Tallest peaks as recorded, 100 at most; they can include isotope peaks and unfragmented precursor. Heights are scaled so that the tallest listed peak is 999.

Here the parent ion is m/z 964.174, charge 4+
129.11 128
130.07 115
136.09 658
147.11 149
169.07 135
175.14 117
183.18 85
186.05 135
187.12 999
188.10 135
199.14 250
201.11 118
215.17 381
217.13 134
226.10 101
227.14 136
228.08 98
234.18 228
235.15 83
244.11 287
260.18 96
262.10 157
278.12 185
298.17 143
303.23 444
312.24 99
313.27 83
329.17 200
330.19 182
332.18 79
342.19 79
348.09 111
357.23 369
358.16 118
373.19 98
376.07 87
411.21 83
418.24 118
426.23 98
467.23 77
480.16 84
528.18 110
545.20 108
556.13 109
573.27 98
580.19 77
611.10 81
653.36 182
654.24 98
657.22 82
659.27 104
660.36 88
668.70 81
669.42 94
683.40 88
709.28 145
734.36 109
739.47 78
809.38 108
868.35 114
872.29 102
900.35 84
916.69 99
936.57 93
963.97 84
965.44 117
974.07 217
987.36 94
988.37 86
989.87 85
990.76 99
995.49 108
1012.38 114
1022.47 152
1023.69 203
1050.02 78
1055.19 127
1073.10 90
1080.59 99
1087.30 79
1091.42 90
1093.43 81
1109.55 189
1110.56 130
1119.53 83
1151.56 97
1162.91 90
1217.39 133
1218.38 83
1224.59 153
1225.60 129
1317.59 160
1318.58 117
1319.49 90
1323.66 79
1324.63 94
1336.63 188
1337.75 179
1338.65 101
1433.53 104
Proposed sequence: TLLDHEYDDDSEYNVDSYNMPVKDVDKELS(ph)PK 0.98
Mods: phosphorylation on S30
Monoisotopic mass: 3852.6601 Da
Protein match: Clavesin-2 (Clvs2, Q8BG92)
Measured neutral mass: 3852.667 Da
Fragment assignments: 129.11 [y1-18], 136.09 [imm Y], 147.11 [y1], 187.12 [a2], 215.17 [b2], 227.14 [y2-17], 244.11 [y2], 342.19 [y6-98^2], 411.21 [y3], 426.23 [y4-98], 580.19 [b5], 653.36 [y5], 654.24 [y5 13C], 683.40 [y6-98], 709.28 [b6], 872.29 [b7], 916.69 [y16-98^2], 987.36 [b8], 995.49 [y8], 1217.39 [b10], 1218.38 [b10 13C], 1433.53 [b12]

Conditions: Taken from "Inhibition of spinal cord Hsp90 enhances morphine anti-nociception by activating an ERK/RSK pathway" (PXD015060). Species of origin: Mus musculus. Recorded for this sample: material: spinal cord lysate; extract: SDS-PAGE gel slice, in-gel trypsin digest. Data acquired on Orbitrap Fusion Lumos. Fragment m/z values are accurate only to about 0.5.